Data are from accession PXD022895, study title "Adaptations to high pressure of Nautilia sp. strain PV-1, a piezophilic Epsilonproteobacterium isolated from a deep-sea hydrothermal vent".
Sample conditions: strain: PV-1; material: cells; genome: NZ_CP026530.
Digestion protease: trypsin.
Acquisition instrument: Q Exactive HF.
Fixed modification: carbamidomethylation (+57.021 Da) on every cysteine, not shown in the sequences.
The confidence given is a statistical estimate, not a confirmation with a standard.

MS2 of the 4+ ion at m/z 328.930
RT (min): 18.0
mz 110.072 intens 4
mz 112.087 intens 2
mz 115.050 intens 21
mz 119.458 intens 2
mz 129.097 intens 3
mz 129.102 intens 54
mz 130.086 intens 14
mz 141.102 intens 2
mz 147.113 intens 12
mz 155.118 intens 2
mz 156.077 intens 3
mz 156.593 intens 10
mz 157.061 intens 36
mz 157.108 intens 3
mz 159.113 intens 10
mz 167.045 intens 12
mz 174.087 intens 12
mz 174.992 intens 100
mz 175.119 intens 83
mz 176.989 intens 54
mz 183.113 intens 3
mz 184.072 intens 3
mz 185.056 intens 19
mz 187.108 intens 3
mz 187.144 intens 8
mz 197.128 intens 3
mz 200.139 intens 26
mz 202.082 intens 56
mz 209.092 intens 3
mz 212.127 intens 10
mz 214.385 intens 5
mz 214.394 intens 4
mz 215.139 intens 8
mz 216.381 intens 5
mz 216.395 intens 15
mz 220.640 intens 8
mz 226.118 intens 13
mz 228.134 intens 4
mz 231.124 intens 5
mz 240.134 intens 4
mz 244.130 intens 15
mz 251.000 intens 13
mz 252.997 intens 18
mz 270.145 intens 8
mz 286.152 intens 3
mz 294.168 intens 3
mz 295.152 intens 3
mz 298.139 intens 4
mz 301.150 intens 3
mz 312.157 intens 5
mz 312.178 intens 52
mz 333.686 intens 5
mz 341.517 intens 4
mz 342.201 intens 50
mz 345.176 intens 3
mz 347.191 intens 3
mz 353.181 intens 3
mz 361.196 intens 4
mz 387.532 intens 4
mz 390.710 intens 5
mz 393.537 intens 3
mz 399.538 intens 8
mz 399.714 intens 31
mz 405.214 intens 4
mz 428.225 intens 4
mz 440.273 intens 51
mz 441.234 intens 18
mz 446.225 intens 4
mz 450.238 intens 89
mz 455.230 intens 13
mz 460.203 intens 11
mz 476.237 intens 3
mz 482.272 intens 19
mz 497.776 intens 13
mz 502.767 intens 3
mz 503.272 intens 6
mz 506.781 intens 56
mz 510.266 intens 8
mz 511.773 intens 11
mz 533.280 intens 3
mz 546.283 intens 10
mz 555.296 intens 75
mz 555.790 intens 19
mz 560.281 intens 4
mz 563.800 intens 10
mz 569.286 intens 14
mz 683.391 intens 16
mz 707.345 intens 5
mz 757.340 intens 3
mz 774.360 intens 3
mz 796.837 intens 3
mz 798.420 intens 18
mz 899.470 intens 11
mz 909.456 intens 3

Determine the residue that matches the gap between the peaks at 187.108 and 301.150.
The residue mass of asparagine (N) is 114.043, which matches the gap of 114.042.

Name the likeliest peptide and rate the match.
VSNLTDKDKHR [secure, 99%]

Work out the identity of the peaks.
| m/z | ion |
|---|---|
| 450.238 | y7++ |
| 175.119 | y1 |
| 555.296 | y4 |
| 506.781 | y8++ |
| 202.082 | SN internal |
| 312.178 | y2 |
| 440.273 | y3 |
| 342.201 | y5++ |
| 399.714 | y6++ |
| 200.139 | NL-CO internal |
| 798.420 | y6 |
| 441.234 | y7-H2O++ |
| 683.391 | y5 |
| 244.130 | DK internal |
| 497.776 | y8-H2O++ |
| 174.087 | SN-CO internal |
| 899.470 | y7 |
| 460.203 | TDKD internal |
| 156.593 | y2++ |
| 212.127 | y3-NH3++ |
| 563.800 | y9++ |
| 159.113 | a2 |
| 187.144 | LT-CO internal |
| 215.139 | LT internal |
| 220.640 | y3++ |
| 390.710 | y6-H2O++ |
| 333.686 | y5-NH3++ |
| 110.072 | immonium H |
| 228.134 | NL internal |
| 405.214 | y10+++ |
| 294.168 | y2-H2O |
| 184.072 | SN-H2O internal |
| 187.108 | b2 |
| 197.128 | LT-H2O internal |
| 345.176 | TDK internal |
| 301.150 | b3 |
| 157.108 | y1-H2O |
| 295.152 | y2-NH3 |
| 112.087 | immonium R-NH3 |

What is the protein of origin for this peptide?
5-methyltetrahydropteroyltriglutamate--homocysteine methyltransferase (metE, B9L8D5, Nautilia profundicola), residues 392 to 402.

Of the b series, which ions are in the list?
b2 and b3.

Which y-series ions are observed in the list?
y1, y2, y3, y4, y5, y6, y7, y8, y9 and y10.